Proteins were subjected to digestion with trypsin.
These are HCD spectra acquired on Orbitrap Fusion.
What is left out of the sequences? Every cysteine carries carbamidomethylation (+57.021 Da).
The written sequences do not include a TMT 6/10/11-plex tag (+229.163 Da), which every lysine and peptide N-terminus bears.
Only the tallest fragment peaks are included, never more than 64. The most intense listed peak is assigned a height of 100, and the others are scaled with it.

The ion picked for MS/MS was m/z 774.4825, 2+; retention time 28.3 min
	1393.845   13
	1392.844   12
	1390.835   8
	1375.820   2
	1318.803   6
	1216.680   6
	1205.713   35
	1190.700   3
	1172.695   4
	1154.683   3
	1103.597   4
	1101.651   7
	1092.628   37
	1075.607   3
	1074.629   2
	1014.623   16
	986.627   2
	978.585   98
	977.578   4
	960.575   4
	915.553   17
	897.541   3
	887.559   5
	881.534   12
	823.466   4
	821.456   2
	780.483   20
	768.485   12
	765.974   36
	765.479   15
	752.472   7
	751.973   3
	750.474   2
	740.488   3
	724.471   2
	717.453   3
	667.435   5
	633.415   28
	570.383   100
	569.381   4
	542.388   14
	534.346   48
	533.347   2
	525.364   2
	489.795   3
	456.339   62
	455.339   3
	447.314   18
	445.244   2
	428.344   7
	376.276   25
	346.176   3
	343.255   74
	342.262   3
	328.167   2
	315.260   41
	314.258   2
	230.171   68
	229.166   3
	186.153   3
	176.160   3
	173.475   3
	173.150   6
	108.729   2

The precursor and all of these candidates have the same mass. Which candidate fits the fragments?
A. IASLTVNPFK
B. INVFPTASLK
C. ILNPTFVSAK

C: ILNPTFVSAK.

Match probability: 99%
Ion assignments: 376.276: y1 +K; 447.314: y2 +A; 534.346: y3 +S; 633.415: y4 +V; 780.483: y5 +F; 881.534: y6 +T; 978.585: y7 +P; 489.795: y7(2+); 1092.628: y8 +N; 1205.713: y9 +L; 343.255: b1 +I; 456.339: b2 +L; 570.383: b3 +N; 667.435: b4 +P; 768.485: b5 +T; 915.553: b6 +F; 1014.623: b7 +V; 1101.651: b8 +S; 1172.695: b9 +A; 960.575: y7-18; 1075.607: y8-17; 750.474: b5-18; 897.541: b6-18; 1154.683: b9-18; 315.260: a1; 428.344: a2; 542.388: a3; 740.488: a5; 887.559: a6; 986.627: a7; 765.479: prec-18(2+); 765.974: prec-17(2+); 328.167: internal PTF-18; 346.176: internal PTF; 445.244: internal PTFV; 230.171: tag ion